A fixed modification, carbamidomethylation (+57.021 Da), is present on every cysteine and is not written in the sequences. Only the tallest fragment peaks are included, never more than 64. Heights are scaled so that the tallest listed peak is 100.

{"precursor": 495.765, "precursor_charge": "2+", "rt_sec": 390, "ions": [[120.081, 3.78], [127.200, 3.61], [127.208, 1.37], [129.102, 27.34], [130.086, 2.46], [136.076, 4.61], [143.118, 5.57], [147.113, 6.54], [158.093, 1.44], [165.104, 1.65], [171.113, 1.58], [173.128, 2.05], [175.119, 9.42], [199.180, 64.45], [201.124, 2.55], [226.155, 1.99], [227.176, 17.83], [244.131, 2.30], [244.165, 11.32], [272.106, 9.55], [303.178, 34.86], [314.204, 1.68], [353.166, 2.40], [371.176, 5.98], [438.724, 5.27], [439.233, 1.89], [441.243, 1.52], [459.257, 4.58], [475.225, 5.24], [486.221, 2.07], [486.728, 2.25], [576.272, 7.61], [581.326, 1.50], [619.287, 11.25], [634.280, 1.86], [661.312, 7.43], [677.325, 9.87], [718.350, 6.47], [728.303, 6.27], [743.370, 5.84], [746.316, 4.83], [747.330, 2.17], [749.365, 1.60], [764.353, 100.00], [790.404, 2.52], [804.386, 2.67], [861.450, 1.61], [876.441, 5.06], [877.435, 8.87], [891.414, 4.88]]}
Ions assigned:
| m/z | ion |
|---|---|
| 175.119 | y1 +R |
| 303.178 | y2 +Q |
| 475.225 | y4 +GD |
| 576.272 | y5 +T |
| 677.325 | y6 +T |
| 764.353 | y7 +S |
| 877.435 | y8 +I |
| 227.176 | b2 +II |
| 314.204 | b3 +S |
| 158.093 | y1-NH3 |
| 747.330 | y7-NH3 |
| 199.180 | a2 |
| 173.128 | int IS-CO |
| 201.124 | int IS |
Top candidate: IISTTGDQR
Estimated confidence: 99%
Modifications: none | Molecular formula: C40H71N13O16 | Monoisotopic mass: 989.5142 Da | Matched intensity: 61% | Measured neutral mass: 989.515 Da | Residues whose order the peaks leave open: G6-D7

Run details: Enzymatic digestion was performed using trypsin. These are HCD spectra.